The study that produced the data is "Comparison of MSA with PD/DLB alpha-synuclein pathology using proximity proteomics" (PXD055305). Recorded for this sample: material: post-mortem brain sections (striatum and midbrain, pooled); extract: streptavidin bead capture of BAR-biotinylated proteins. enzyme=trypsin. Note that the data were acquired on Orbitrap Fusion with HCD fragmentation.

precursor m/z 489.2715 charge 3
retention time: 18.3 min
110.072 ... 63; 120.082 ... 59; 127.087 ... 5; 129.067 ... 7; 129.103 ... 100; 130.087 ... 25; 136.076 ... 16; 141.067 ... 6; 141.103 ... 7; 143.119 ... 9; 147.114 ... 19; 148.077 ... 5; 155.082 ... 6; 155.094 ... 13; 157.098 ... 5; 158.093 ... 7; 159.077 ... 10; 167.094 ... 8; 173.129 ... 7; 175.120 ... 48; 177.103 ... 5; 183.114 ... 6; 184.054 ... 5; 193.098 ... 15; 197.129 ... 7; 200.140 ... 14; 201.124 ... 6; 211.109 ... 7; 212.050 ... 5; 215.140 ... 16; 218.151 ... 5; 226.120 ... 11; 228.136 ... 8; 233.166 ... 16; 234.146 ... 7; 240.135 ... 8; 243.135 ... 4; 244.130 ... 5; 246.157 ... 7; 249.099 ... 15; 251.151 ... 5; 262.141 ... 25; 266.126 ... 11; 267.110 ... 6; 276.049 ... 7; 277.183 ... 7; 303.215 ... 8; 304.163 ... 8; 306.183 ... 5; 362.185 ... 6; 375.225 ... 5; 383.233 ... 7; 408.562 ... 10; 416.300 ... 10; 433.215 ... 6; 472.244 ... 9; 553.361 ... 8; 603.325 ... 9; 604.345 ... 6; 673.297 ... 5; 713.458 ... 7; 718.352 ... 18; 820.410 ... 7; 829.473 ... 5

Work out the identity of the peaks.
Imm-H 110.072
Imm-F 120.082
y1 175.120
a2 215.140
y3-NH3 2+ 200.140
y3 416.300
y9 3+ 408.562
y2 303.215
y4 553.361
y1-NH3 158.093
y4 2+ 277.183
b3-H2O 362.185
y6 829.473
b2 243.135

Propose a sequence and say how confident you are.
ELHEKFEHLKR 99%